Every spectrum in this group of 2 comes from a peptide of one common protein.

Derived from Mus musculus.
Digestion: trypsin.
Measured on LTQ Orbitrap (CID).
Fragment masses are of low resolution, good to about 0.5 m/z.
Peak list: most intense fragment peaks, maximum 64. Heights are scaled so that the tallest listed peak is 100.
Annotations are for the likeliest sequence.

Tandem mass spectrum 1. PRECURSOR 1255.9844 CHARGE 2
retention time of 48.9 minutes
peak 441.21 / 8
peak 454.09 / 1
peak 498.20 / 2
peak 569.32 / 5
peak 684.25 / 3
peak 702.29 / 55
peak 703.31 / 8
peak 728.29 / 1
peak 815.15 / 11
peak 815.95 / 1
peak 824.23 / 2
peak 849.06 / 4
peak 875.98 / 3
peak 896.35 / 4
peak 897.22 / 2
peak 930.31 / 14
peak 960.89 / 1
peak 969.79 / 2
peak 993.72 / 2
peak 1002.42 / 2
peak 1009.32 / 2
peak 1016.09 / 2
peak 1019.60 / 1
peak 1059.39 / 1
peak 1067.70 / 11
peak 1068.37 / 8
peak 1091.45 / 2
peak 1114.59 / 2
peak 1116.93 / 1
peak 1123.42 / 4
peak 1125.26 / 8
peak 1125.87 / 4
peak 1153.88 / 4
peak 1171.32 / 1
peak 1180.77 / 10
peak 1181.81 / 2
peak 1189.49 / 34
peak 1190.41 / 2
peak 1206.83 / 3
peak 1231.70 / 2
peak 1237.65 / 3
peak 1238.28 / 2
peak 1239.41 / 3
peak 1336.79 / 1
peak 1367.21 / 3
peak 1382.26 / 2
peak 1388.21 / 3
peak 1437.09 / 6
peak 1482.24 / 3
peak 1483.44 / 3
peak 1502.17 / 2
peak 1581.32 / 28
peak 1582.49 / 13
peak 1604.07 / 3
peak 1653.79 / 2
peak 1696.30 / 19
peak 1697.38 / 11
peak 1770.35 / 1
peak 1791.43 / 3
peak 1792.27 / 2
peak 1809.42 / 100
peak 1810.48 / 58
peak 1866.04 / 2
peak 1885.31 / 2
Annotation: 702.29 -> y7 | 815.15 -> y8 +L | 930.31 -> y9 +D | 1388.21 -> y13 | 1123.42 -> b10 | 1367.21 -> b12 +DE | 1482.24 -> b13 +D | 1581.32 -> b14 +V | 1696.30 -> b15 +D | 1809.42 -> b16 +L | 1067.70 -> b19^2 +PEV | 1125.26 -> b20^2 +D | 1153.88 -> b21^2 +G | 1189.49 -> b22^2 +A | 1791.43 -> b16-18 | 703.31 -> y7 M+1 | 815.95 -> y8 M+1 | 1582.49 -> b14 M+1 | 1697.38 -> b15 M+1 | 1792.27 -> b16-18 M+1 | 1810.48 -> b16 M+1
Proposed peptides:
- FSEMMDHMGGDEDVDLPEVDGAD: firm

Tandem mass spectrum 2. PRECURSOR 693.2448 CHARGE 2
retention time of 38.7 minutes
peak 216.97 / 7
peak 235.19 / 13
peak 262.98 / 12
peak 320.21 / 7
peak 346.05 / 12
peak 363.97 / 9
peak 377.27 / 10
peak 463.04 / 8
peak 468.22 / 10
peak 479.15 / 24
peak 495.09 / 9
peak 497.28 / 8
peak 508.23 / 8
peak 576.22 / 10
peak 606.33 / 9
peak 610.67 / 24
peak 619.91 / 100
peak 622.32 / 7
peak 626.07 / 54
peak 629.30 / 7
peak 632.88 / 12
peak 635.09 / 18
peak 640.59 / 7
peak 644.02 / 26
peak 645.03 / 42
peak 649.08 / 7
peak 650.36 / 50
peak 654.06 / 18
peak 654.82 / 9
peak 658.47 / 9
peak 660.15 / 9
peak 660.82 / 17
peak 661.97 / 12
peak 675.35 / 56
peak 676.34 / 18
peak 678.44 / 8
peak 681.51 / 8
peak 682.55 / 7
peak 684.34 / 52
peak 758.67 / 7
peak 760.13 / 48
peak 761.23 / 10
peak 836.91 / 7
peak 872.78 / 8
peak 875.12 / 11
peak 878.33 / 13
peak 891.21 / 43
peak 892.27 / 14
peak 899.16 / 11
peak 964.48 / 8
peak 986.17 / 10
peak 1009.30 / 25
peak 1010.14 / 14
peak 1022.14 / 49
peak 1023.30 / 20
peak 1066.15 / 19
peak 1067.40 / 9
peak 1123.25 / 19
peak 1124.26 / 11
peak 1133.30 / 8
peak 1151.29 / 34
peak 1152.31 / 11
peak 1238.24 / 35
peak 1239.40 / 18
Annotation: 262.98 -> y2 +DE | 645.03 -> y6 | 760.13 -> y7 +D | 891.21 -> y8 +M | 1022.14 -> y9 +M | 1151.29 -> y10 +E | 576.22 -> y10^2 | 1238.24 -> y11 +S | 363.97 -> b3 +FSE | 495.09 -> b4 +M | 626.07 -> b5 +M | 1009.30 -> b8 +DHM | 1066.15 -> b9 +G | 1123.25 -> b10 +G | 1133.30 -> y10-18 | 216.97 -> b2-18 | 346.05 -> b3-18 | 610.67 -> y11-18^2 or b11-18^2 | 619.91 -> y11^2 or b11^2 | 684.34 -> parent-18^2 | 761.23 -> y7 M+1 | 892.27 -> y8 M+1 | 1010.14 -> b8 M+1 | 1023.30 -> y9 M+1 | 1124.26 -> b10 M+1 | 1152.31 -> y10 M+1 | 1239.40 -> y11 M+1
Proposed peptides:
- FSEMMDHMGGDE: firm

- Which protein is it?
  Prostaglandin E synthase 3 (Ptges3, Q9R0Q7).

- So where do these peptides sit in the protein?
  FSEMMDHMGGDE (123-134), FSEMMDHMGGDEDVDLPEVDGAD (123-145).

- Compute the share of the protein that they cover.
  Residue count: 23 covered of 160 total (14%).